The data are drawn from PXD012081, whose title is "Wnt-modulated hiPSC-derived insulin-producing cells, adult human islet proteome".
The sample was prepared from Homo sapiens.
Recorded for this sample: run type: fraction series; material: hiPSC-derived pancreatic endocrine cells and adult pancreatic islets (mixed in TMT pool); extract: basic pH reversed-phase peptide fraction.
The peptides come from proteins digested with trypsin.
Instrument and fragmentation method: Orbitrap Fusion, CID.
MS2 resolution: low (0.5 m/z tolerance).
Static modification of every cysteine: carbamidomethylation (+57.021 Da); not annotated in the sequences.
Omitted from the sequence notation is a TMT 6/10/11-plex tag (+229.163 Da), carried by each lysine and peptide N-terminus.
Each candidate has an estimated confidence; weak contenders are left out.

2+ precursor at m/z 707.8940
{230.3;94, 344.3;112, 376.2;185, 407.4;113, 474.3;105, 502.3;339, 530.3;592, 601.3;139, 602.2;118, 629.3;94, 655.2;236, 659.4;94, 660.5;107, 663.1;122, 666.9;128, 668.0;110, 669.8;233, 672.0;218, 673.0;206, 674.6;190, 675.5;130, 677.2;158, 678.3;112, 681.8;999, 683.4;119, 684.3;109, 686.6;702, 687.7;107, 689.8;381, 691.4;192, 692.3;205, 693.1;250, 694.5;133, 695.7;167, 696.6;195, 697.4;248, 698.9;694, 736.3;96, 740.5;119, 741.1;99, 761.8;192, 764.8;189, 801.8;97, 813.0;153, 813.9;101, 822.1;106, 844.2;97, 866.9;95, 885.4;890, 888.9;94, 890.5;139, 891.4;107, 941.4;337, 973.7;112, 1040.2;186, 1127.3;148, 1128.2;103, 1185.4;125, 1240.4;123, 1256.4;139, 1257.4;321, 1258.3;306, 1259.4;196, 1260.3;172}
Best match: GGWPWQVSLR, probability 0.99
Formula: C64[13C]4H100N17[15N]O15 | Monoisotopic mass: 1413.7720 Da | Precursor error: +1.0 ppm | Bonds covered: 3 of 9 | Observed mass: 1413.773 Da | Order not shown by the fragments: G1-G2, P4-Q6, V7-R10
Peak assignments:
474.3: y4
885.4: y7
344.3: b2
530.3: b3
941.4: b6
502.3: a3
698.9: prec-H2O^2